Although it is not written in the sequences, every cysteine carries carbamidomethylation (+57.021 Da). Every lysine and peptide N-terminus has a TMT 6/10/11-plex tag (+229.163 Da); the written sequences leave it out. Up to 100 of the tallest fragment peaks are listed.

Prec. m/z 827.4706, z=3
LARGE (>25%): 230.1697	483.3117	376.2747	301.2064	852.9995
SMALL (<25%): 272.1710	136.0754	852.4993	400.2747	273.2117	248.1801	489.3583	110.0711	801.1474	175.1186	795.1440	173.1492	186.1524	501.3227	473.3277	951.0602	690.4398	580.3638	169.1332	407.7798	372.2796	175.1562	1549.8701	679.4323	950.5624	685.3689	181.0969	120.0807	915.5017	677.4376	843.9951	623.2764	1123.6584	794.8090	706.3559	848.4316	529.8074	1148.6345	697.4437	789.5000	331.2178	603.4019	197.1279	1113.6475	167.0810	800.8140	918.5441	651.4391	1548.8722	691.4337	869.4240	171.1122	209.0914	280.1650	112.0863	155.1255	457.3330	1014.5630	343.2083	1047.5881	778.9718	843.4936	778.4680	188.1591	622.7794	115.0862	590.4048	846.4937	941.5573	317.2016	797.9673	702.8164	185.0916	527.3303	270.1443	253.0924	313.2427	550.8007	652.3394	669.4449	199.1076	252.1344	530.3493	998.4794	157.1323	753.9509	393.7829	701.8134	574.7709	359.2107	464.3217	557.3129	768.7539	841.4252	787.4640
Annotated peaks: 376.2747 [y1], 489.3583 [y2], 603.4019 [y3], 690.4398 [y4], 789.5000 [y5], 918.5441 [y6], 1047.5881 [y7], 1148.6345 [y8], 852.4993 [y11^2+], 950.5624 [y13^2+], 301.2064 [b1], 400.2747 [b2], 843.4936 [y11-18^2+], 941.5573 [y13-18^2+], 483.3117 [b3-98], 580.3638 [b4-98], 679.4323 [b5-98], 273.2117 [a1], 372.2796 [a2], 794.8090 [parent-98^3+], 915.5017 [internal-PTKTEE], 230.1697 [cleaved tag], 795.1440 [parent-98^3+ 13C], 843.9951 [y11-18^2+ 13C], 852.9995 [y11^2+ 13C], 951.0602 [y13^2+ 13C]
Sequence: AVT[Phospho]PVPTKTEEVSNLK, probability 50%; or AVTPVPT[Phospho]KTEEVSNLK, probability 45%
Too few site-determining ions to place the modification firmly.
Source protein: La-related protein 1 (LARP1, Q6PKG0)
Location: 524-539
Species: Homo sapiens
Observed mass: 2479.390 Da

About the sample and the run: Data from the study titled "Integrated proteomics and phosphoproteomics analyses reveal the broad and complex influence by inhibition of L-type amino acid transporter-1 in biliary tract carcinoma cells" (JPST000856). In terms of species, the sample is from Homo sapiens. Experimental condition: strain: HuCCT1; material: biliary tract cancer cells; extract: IMAC phosphopeptide enrichment. For digestion, trypsin was used. The data come from Q Exactive.